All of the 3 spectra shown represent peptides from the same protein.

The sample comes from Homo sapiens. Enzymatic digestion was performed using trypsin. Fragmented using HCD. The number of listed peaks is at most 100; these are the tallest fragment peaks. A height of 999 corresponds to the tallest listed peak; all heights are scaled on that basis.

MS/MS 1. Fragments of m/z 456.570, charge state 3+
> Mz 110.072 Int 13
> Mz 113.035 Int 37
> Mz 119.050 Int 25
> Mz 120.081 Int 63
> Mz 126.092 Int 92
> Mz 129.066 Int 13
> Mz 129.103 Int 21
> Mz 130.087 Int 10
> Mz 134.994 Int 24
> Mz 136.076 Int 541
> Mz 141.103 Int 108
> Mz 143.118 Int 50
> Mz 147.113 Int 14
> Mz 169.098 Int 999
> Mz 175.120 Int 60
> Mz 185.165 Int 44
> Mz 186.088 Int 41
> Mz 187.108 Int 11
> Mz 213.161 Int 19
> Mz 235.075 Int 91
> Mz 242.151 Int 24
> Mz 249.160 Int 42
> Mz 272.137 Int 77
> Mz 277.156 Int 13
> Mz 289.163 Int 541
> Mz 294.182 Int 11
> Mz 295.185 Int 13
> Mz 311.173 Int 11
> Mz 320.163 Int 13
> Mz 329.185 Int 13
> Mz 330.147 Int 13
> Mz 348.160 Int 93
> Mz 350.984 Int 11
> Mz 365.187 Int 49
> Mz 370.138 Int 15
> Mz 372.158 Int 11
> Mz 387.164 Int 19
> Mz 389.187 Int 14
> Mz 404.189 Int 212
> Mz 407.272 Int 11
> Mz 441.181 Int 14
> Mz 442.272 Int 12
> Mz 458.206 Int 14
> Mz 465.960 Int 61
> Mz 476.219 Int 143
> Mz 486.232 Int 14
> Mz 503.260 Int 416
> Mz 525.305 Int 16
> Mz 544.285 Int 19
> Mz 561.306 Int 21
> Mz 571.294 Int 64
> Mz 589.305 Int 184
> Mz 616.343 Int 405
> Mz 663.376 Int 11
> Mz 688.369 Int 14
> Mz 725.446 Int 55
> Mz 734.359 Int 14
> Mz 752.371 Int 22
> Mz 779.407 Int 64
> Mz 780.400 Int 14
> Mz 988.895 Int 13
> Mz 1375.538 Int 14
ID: M[+15.9949]SLQLYLVDNR
Confidence: good
Fragment annotation:
imm(Y)	136.08
y1	175.12
internal LV-CO	185.17
internal LV	213.16
b2	235.08
internal LQ	242.15
internal LY-CO	249.16
y2-NH3	272.14
internal LY	277.16
y2	289.16
internal SLQ-H2O	311.17
a3	320.16
internal SLQ	329.19
b3-H2O	330.15
b3	348.16
y3-NH3	387.16
y3	404.19
b4-H2O	458.21
b4	476.22
y4-NH3	486.23
y4	503.26
b5-CH4SO	525.31
a5	561.31
b5-H2O	571.29
b5	589.31
y5	616.34
b6-CH4SO	688.37
b6-H2O	734.36
b6	752.37
y6	779.41

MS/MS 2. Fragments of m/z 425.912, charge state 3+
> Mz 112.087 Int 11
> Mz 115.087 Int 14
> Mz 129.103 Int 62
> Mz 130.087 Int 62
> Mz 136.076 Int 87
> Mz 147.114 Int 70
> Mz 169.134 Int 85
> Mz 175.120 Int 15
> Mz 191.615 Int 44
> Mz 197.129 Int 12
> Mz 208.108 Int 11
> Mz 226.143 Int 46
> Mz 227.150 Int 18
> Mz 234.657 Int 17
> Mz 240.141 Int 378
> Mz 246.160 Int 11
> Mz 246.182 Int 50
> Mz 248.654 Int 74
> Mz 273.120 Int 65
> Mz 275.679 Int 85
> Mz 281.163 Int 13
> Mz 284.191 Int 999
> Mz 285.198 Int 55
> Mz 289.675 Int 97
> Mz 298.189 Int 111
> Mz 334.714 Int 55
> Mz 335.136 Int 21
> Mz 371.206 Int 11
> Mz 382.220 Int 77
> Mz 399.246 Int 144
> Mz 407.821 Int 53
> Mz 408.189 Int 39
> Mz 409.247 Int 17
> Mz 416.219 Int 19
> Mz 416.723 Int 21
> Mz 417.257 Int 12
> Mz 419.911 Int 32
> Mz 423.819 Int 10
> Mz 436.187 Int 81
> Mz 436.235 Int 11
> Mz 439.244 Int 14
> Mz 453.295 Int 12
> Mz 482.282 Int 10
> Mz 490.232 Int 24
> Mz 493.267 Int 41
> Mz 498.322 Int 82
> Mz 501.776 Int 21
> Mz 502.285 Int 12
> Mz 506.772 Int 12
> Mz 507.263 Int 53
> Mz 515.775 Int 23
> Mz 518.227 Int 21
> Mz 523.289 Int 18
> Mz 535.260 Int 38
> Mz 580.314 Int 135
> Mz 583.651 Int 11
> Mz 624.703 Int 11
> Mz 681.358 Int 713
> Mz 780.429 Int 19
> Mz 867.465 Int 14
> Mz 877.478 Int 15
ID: RKNPVTGNYVK
Confidence: firm
Fragment annotation:
imm(R-NH3)	112.09
y1-H2O	129.10
y1-NH3	130.09
imm(Y)	136.08
y1	147.11
internal PV-CO	169.13
b3-NH3(2+)	191.62
internal PV	197.13
b4-NH3(2+)	240.14
y2	246.18
b4(2+)	248.65
internal TGN	273.12
b5-NH3(2+)	289.68
b5(2+)	298.19
internal GNY	335.14
b3-NH3	382.22
b3	399.25
y3	409.25
precursor-H2O(3+)	419.91
internal TGNY	436.19
y8(2+)	439.24
b9-H2O(2+)	506.77
b9-NH3(2+)	507.26
b9(2+)	515.78
y4	523.29
y5	580.31
y6	681.36
y7	780.43
y8	877.48

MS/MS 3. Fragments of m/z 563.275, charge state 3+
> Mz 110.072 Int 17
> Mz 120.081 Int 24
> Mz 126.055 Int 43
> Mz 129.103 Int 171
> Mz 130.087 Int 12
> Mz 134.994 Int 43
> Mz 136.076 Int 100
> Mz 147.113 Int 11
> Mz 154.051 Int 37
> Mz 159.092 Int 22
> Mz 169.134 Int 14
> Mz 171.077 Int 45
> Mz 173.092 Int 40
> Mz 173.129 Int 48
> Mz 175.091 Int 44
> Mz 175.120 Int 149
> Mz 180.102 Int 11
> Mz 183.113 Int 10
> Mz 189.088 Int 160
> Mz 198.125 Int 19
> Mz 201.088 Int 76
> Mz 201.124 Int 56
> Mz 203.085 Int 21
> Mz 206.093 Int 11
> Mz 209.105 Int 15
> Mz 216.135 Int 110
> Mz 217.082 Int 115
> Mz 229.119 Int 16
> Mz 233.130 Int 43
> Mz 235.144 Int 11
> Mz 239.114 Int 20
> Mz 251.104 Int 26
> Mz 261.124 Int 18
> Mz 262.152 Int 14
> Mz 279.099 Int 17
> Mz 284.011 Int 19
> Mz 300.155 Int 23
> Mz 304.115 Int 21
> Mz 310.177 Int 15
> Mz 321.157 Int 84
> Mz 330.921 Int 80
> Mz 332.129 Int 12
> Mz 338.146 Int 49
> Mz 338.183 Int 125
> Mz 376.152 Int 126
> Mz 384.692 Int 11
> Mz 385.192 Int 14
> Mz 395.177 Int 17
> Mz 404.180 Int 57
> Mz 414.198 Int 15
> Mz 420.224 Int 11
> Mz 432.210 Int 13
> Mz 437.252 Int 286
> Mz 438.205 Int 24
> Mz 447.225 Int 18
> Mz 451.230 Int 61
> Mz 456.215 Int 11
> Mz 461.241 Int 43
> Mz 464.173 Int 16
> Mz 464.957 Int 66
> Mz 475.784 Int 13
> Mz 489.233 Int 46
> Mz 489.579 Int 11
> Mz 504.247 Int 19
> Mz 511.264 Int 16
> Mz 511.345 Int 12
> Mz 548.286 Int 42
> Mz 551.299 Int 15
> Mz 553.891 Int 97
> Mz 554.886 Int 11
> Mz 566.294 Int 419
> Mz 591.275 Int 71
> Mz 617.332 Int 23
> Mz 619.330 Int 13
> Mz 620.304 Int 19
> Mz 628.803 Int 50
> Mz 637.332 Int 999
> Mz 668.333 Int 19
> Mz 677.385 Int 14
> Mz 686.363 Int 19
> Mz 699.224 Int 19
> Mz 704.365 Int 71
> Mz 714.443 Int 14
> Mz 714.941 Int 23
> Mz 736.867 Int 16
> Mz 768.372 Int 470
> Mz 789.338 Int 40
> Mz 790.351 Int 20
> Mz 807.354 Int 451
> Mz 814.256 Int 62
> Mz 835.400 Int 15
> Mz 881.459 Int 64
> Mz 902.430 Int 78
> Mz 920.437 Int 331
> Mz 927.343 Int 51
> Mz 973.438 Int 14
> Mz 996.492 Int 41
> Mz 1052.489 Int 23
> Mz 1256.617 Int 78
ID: SQ[+0.9840]SKPYDIMAEVYR
Confidence: firm
Fragment annotation:
imm(Y)	136.08
internal AE-CO	173.09
internal MA-CO	175.09
y1	175.12
a2	189.09
internal SK-H2O	198.13
internal AE	201.09
internal DI-CO	201.12
internal MA	203.09
internal SK	216.14
b2	217.08
internal DI	229.12
internal PY-CO	233.13
internal YD-CO	251.10
internal PY	261.12
internal YD	279.10
internal AEV	300.16
b3	304.12
y2-NH3	321.16
internal MAE	332.13
y2	338.18
internal PYD	376.15
y6(2+)	384.69
b7-H2O(2+)	395.18
b7(2+)	404.18
b4-H2O	414.20
y3-NH3	420.22
b4	432.21
y3	437.25
internal PYDI	489.23
internal KPYD	504.25
y4-H2O	548.29
y4	566.29
y5-NH3	620.30
y10(2+)	628.80
y5	637.33
y6	768.37
b7-H2O	789.34
b7	807.35
y7	881.46
b8-H2O	902.43
b8	920.44
y8	996.49

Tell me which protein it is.
5'-AMP-activated protein kinase catalytic subunit alpha-2 (PRKAA2, P54646).

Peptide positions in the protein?
SQSKPYDIMAEVYR (408-421), RKNPVTGNYVK (442-452), MSLQLYLVDNR (453-463).

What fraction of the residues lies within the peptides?
The protein has 552 residues and they cover 36 of them (7%).